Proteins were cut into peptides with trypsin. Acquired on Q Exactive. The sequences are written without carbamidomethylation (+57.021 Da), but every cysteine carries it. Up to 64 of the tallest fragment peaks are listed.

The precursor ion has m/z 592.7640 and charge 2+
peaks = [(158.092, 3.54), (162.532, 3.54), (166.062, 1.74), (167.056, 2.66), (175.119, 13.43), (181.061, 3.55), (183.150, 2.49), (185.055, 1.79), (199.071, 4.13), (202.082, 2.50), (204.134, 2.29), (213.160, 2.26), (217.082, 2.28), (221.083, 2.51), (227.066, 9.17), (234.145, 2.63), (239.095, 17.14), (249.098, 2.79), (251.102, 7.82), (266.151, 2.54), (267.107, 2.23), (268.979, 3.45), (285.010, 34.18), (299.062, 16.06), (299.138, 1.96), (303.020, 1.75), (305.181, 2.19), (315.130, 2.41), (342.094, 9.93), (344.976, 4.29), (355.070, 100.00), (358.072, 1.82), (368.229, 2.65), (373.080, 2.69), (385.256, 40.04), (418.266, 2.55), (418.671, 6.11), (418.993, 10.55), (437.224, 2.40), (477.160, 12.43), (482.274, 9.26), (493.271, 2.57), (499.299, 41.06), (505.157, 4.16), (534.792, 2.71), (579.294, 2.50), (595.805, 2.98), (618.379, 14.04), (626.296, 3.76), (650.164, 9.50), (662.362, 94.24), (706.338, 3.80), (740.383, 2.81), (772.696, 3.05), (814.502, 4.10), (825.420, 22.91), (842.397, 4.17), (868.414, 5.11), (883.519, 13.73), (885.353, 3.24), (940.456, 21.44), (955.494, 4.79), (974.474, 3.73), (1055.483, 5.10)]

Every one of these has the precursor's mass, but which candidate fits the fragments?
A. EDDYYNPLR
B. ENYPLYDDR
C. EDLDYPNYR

A; EDDYYNPLR.

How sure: high
Ions assigned:
- 662.362: y(5)
- 499.299: y(4)
- 385.256: y(3)
- 825.420: y(6)
- 940.456: y(7)
- 175.119: y(1)
- 342.094: b(3)-H2O
- 482.274: y(4)-NH3
- 227.066: b(2)-H2O
- 1055.483: y(8)
- 505.157: b(4)-H2O
- 158.092: y(1)-NH3
- 368.229: y(3)-NH3
- 217.082: a(2)